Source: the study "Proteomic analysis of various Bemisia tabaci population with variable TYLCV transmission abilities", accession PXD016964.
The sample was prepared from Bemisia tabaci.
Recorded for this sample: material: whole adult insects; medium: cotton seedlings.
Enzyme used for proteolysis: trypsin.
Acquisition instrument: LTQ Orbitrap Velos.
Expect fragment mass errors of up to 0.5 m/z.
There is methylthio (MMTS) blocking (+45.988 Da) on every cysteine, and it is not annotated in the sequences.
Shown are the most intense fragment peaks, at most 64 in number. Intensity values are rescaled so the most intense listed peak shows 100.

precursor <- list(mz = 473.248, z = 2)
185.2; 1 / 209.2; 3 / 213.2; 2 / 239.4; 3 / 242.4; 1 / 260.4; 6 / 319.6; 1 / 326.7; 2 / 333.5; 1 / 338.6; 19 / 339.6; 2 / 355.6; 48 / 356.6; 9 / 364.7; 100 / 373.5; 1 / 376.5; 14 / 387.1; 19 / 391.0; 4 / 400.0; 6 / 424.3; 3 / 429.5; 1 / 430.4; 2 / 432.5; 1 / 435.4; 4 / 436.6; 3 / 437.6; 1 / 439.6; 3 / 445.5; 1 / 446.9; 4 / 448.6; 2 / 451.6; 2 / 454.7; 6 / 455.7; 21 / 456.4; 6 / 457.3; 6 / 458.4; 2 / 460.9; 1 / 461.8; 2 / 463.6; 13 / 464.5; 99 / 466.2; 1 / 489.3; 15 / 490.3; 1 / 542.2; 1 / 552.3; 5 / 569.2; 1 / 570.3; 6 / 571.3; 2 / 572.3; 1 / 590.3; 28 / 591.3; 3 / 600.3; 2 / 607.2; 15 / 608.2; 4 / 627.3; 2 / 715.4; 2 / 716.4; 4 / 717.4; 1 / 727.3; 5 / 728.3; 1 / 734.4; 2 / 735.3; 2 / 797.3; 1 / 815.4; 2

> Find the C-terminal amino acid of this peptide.
Arginine, symbol R.

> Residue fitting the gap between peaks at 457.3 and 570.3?
gap=113.0; residue=leucine or isoleucine (L/I); residue mass=113.1

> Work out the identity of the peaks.
y4 376.5
y5 +I 489.3
y6 +T 590.3
y7 +H 727.3
b4 457.3
b5 +I 570.3
b5-H2O 552.3
p-H2O(2+) 464.5
b4 iso1 458.4
y5 iso1 490.3
b5 iso1 571.3
y6 iso1 591.3
y7 iso1 728.3

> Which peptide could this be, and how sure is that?
FAHTIGGSR [firm]

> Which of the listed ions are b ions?
b4 and b5.

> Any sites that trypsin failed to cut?
It has none.

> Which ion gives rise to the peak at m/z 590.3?
m/z 590.3, ion y6, the last 6 residues (TIGGSR), charge 1+.

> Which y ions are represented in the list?
y4, y5, y6 and y7.